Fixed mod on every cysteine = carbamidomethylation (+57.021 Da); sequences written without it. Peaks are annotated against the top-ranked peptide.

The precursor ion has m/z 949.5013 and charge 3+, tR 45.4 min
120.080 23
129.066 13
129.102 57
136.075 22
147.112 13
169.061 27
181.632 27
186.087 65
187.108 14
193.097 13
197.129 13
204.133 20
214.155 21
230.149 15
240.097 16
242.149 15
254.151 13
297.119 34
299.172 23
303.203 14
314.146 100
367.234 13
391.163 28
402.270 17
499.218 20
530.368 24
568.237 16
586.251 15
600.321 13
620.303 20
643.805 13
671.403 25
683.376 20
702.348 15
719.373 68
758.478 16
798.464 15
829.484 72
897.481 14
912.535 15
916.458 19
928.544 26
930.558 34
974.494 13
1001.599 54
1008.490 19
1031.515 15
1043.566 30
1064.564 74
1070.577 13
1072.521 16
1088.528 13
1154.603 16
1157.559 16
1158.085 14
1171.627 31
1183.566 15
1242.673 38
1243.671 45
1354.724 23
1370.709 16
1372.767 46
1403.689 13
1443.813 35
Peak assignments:
y1	147.112
y2	204.133
y3	303.203
y4	402.270
y5	530.368
y7	758.478
y9	930.558
y10	1001.599
y15	1372.767
y16	1443.813
y24^2	1064.564
b2	230.149
b5	620.303
b6	719.373
b9	974.494
b10	1031.515
b11	1088.528
b14	1403.689
b14^2	702.348
y1-H2O	129.102
y2-NH3	187.108
b13-H2O^2	643.805
internal-AGG	186.087
internal-FQD	391.163
Imm-F	120.080
Peptide: TKFQDVPSAGGESVAGGGTVATALDKVVGK
Assignment confidence: 0.99
Modified residues: none
Calculated mass: 2845.4822 Da
Precursor error: -0.0 ppm
Share of listed intensity explained: 44%
Cleavages seen: 16 of 29
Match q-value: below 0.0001
Species: Mus musculus
Neutral mass: 2845.482 Da

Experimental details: Taxon: Mus musculus. Sample details: material: keratinocytes; genotype: Cre-inducible TurboID-MAP3K1 transgenic. The protease here was trypsin. The peptide ions were fragmented by HCD; the mass spectrometer was Orbitrap Eclipse.